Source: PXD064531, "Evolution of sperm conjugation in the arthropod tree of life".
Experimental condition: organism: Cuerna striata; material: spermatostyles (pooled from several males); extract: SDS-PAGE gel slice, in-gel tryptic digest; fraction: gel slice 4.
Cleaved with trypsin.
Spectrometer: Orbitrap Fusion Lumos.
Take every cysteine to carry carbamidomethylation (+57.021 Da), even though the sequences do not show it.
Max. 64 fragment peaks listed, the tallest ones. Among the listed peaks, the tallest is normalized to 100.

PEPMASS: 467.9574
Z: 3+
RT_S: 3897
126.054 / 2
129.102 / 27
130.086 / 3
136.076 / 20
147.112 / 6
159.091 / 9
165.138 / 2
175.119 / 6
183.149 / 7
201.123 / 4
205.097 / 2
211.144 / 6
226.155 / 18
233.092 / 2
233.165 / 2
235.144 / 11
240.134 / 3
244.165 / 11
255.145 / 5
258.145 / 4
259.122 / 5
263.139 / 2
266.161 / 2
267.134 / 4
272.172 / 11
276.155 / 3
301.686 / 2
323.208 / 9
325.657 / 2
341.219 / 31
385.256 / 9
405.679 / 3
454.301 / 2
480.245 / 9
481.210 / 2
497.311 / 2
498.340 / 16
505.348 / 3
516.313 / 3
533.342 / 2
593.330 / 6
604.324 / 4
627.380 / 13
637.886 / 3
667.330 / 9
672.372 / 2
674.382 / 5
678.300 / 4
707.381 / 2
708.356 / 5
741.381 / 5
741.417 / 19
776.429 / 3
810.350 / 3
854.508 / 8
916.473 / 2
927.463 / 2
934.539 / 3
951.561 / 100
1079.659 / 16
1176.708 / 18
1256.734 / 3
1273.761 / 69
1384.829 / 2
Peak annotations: [(175.12, "y1 +R"), (272.17, "y2 +P"), (385.26, "y3 +L"), (498.34, "y4 +L"), (627.38, "y5 +E"), (741.42, "y6 +N"), (854.51, "y7 +L"), (951.56, "y8 +P"), (1079.66, "y9 +K"), (1176.71, "y10 +P"), (1273.76, "y11 +P"), (226.16, "b2 +KP"), (323.21, "b3 +P"), (255.15, "y2-NH3"), (934.54, "y8-NH3"), (1256.73, "y11-NH3"), (183.15, "PL-CO internal"), (211.14, "PL internal"), (533.34, "PPKPL internal")]
Peptide: KPPKPLNELLPR, probability 99%
Chemical formula: C65H112N18O16
Monoisotopic mass: 1400.8504 Da
Share of listed intensity explained: 59%
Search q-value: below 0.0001
Another precursor seems to contribute: HKENWDIGFEK/3 at m/z 468.23, with y1 147.11, b2 266.16, y2 276.16, y4 480.25, y5 593.33, y6 708.36, b6 810.35